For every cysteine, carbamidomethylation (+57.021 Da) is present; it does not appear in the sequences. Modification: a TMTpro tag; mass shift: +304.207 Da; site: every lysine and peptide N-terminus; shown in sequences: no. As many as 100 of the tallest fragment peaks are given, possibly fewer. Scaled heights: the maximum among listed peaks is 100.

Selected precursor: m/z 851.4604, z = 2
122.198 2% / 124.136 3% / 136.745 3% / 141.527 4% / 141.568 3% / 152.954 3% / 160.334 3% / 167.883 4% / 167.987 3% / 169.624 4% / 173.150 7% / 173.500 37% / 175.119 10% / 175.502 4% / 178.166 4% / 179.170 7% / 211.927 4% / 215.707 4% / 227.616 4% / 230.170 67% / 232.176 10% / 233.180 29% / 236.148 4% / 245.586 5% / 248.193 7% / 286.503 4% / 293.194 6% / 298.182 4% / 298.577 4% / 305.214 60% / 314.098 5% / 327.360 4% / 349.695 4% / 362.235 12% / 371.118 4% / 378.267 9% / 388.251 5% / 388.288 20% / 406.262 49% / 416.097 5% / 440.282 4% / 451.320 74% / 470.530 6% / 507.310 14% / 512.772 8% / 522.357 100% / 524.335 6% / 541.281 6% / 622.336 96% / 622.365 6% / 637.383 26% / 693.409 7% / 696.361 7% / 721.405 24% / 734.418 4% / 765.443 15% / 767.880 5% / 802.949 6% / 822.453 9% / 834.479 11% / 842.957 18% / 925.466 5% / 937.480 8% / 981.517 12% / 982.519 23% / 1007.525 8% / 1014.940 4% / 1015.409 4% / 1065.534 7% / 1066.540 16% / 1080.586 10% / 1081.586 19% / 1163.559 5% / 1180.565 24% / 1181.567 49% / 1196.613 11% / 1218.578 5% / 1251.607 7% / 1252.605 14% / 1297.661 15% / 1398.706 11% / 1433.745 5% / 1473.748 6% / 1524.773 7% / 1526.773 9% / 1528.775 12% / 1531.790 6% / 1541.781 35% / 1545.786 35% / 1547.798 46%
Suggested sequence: TTDVESQDAK - high, 99%
Modifications: only the fixed ones
Calculated mass: 1700.9078 Da
Share of listed intensity explained: 42%
Bonds covered: 8 of 9
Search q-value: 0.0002
Neutral mass: 1700.906 Da
Order not fixed by the main ion series: E5-S6
Peak labels: 305.214 (cleaved tag), 378.267 (a_1), 406.262 (b_1), 451.320 (y_1), 507.310 (b_2), 522.357 (y_2), 622.336 (b_3), 637.383 (y_3), 693.409 (a_4), 721.405 (b_4), 765.443 (y_4), 937.480 (b_6), 981.517 (y_6), 1065.534 (b_7), 1080.586 (y_7), 1180.565 (b_8), 1251.607 (b_9)

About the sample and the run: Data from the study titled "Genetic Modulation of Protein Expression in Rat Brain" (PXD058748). The material is from Rattus norvegicus. Experimental condition: material: whole brain. For digestion, trypsin was used. Instrument used: Orbitrap Fusion. Fragmentation used: HCD.